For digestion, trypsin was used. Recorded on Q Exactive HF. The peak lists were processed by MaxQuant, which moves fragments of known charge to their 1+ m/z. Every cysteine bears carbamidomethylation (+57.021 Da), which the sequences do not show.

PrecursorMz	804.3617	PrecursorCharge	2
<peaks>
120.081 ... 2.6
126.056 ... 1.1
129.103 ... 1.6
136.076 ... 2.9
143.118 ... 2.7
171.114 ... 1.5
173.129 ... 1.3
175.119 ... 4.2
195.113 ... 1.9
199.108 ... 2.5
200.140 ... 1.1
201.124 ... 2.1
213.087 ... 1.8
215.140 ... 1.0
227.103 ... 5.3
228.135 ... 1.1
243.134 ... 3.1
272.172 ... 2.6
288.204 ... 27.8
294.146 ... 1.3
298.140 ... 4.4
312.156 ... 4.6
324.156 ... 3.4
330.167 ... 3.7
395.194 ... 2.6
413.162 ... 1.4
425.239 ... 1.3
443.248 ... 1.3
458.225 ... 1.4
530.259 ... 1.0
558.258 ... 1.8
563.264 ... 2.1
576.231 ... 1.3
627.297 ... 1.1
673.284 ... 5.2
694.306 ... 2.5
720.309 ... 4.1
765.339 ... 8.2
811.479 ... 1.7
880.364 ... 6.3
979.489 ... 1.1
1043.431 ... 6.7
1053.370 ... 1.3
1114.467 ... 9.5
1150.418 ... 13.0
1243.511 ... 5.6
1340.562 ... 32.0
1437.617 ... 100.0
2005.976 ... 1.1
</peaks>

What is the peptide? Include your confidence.
1. AVPPEAYDAMCDLR - 0.99

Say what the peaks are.
y1 175.119
y2 288.204
y4 563.264
y5 694.306
y6 765.339
y7 880.364
y8 1043.431
y9 1114.467
y10 1243.511
y11 1340.562
y12 1437.617
b2 171.114
a2 143.118
internal-PP 195.113
internal-PE-CO 199.108
internal-PE 227.103
internal-PEA 298.140
internal-PPE 324.156
internal-PPEA 395.194
internal-PPEAY 558.258
internal-PEAYD 576.231
internal-PPEAYD 673.284
Y immonium 136.076

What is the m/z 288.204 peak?
m/z 288.204 is labelled y2, which refers to the last 2 residues (LR), charge 1+.

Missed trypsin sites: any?
None were missed.

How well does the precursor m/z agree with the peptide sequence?
Error -1.9 ppm vs. calculated m/z 804.3633.

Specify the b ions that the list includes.
b2.